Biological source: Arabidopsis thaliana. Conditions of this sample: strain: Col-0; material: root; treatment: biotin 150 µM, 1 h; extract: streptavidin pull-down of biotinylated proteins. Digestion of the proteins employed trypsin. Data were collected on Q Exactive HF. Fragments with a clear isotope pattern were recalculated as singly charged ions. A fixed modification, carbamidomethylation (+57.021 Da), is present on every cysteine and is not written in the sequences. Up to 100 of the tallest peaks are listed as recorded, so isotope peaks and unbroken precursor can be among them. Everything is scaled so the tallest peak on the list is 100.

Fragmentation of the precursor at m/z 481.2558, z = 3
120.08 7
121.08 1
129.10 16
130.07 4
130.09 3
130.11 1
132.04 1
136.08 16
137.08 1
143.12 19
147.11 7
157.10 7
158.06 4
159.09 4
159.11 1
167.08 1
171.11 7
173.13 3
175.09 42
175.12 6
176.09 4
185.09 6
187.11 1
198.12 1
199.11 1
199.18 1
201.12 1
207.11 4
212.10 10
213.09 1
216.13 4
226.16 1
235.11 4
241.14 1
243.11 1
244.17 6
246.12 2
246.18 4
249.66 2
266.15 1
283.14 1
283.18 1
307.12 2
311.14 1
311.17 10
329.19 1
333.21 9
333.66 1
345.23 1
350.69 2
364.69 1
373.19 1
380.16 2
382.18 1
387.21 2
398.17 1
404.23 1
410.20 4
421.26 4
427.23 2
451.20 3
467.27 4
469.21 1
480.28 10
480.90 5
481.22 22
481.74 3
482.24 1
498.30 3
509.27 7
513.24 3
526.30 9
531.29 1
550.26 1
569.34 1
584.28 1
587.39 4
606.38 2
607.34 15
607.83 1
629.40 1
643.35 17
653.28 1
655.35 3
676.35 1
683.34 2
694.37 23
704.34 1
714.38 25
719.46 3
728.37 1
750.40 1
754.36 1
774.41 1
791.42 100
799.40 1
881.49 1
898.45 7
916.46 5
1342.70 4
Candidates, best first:
1) SKPNVW[Oxidation]AYFSVK | very likely
PTMs: oxidation on W6 | Calculated monoisotopic mass: 1440.7402 Da | Error: +3.8 ppm | Share of listed intensity explained: 33% | Observed mass: 1440.746 Da | Residues the ladder does not order: S1-K2, Y8-F9
Matched peaks: 120.08 immonium F; 121.08 immonium F+i; 129.10 y1-H2O; 130.09 y1-NH3; 130.11 y1-H2O+i; 136.08 immonium Y; 137.08 immonium Y+i; 147.11 y1; 157.10 b3^2; 159.09 immonium W; 198.12 b2-H2O; 199.11 b2-NH3; 216.13 b2; 246.18 y2; 311.17 int PNV; 333.21 y3; 364.69 b6^2; 373.19 int VW[Oxidation]A; 382.18 int AYF; 398.17 int YFS; 410.20 b4-NH3; 427.23 b4; 469.21 int AYFS; 498.30 a5; 509.27 b5-NH3; 513.24 int PNVW[Oxidation]; 526.30 b5; 584.28 int PNVW[Oxidation]A; 643.35 y5; 714.38 y6; 728.37 b6; 799.40 b7; 898.45 y7-H2O; 916.46 y7